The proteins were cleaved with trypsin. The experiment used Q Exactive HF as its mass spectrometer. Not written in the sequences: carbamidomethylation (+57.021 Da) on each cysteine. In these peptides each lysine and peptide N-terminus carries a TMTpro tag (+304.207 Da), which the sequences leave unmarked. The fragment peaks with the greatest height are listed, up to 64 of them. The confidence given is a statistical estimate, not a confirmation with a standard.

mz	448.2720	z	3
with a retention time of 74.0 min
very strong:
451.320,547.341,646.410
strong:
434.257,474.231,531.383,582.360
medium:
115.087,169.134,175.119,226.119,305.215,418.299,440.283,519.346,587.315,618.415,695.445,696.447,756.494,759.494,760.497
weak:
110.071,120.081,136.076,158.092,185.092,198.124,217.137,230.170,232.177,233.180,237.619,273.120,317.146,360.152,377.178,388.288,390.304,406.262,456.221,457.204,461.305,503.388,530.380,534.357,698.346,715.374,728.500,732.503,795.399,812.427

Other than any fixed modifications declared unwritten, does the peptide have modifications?
Negative.

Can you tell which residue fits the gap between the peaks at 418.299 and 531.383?
Between the peaks lies a gap of 113.084, matching leucine or isoleucine (L/I), for which the residue mass is 113.084.

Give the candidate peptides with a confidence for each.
{"LLPQLPSDR": "99%"}

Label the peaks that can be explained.
y1-17	158.092
y1	175.119
y4^2	237.619
y2-17	273.120
whole tag	305.215
y3-17	360.152
y3	377.178
a1	390.304
b1	418.299
y4-18	456.221
y4-17	457.204
y4	474.231
a2	503.388
b2	531.383
y5	587.315
y6-17	698.346
y6	715.374
a4	728.500
b4	756.494
y7-17	795.399
y7	812.427

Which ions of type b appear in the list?
b1, b2 and b4.